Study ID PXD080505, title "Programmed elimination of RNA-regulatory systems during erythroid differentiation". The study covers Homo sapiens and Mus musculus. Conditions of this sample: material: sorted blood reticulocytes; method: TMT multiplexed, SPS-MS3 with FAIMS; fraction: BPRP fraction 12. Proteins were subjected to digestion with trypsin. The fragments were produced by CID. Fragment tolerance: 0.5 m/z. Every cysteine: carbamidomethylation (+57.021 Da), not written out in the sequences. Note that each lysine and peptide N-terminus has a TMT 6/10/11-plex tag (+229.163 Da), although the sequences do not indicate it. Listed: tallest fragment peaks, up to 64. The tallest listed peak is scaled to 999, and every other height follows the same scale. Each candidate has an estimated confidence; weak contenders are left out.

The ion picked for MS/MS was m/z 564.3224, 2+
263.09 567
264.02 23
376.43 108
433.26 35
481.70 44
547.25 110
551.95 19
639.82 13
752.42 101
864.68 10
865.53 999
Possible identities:
#1 IM(+15.99)YVLPF - 0.80
#2 anything else - 0.20
Interpreted peaks: 263.09 y2 | 376.43 y3 | 752.42 b4 | 865.53 b5